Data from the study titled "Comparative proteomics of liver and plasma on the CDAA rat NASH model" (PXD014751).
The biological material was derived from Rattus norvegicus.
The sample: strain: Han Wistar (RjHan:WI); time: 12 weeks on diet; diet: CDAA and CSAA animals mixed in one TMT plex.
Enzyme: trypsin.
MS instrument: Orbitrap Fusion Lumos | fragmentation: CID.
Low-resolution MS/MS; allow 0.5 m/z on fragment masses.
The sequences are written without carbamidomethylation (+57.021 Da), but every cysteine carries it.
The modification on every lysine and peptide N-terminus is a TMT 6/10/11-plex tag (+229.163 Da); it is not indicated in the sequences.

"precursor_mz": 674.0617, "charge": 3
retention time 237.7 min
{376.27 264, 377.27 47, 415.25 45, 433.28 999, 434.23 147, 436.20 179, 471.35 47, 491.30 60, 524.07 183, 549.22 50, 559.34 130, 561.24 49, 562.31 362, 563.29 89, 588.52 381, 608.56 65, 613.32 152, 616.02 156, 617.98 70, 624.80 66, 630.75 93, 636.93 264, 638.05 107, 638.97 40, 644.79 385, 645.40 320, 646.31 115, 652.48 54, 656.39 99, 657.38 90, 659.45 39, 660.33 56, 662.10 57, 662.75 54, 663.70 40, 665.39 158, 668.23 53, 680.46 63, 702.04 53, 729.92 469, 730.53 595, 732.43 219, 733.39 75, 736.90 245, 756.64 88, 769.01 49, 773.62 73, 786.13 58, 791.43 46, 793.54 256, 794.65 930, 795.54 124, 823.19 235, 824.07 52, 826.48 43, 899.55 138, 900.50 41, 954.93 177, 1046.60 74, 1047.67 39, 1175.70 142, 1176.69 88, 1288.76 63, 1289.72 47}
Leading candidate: GIASLDLFEIGLEGK (confidence 0.99)
Modifications: only the fixed ones | Calculated mass: 2019.1658 Da | Precursor mass error: -1.2 ppm | Bonds covered: 9 of 14 | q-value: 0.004 | Measured neutral mass: 2019.163 Da | Peptide ends: one end was not made by the enzyme
Fragment matches: 433.28: y2; 794.65: b13^2; 729.92: b12^2; 644.79: b10^2; 588.52: b9^2; 562.31: y3; 376.27: y1; 823.19: b14^2; 732.43: y5; 524.07: b8^2; 434.23: y2 iso1; 1175.70: b9; 899.55: b7; 563.29: y3 iso1; 1176.69: b9 iso1; 733.39: y5 iso1; 1046.60: b8; 617.98: y9^2; 1288.76: b10; 561.24: y8^2; 377.27: y1 iso1; 1289.72: b10 iso1; 471.35: b3; 415.25: y2-H2O; 900.50: b7 iso1; 1047.67: b8 iso1